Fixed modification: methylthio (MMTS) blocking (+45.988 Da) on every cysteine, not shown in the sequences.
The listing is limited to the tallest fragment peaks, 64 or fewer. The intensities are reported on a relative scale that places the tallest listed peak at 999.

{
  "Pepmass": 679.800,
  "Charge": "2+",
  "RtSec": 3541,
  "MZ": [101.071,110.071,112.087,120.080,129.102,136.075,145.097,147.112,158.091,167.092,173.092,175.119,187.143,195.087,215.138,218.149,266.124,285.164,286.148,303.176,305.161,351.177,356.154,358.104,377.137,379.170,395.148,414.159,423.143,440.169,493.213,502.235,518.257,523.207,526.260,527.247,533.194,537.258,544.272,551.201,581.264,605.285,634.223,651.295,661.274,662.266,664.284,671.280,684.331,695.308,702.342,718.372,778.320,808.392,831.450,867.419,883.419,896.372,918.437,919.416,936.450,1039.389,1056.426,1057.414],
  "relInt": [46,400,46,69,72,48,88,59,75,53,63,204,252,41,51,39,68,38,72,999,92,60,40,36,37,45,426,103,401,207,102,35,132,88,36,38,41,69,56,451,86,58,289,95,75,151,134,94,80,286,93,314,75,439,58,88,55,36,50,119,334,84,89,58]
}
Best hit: MN[-17.0265]GHQLNYDQR, probability 70%; else none of these, probability 30%
Observed mass: 1357.585 Da
Fragment annotation:
Q immonium: 101.071
H immonium: 110.071
R-NH3 immonium: 112.087
Y immonium: 136.075
y1-NH3: 158.091
internal GH-CO: 167.092
y1: 175.119
internal GH: 195.087
internal HQ: 266.124
y2-H2O: 285.164
y2-NH3: 286.148
y2: 303.176
a4: 395.148
b4: 423.143
a5: 523.207
b5-H2O: 533.194
y8^2+: 537.258
b5: 551.201
y4: 581.264
b6: 664.284
p-NH3^2+: 671.280
y5: 695.308
b7: 778.320
y6: 808.392
y7-H2O: 918.437
y7-NH3: 919.416
y7: 936.450
b9-NH3: 1039.389
b9: 1056.426

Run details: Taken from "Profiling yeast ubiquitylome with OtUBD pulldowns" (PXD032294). Taxonomy: Saccharomyces cerevisiae. Enzymatic digestion was performed using trypsin. Instrument: Q Exactive.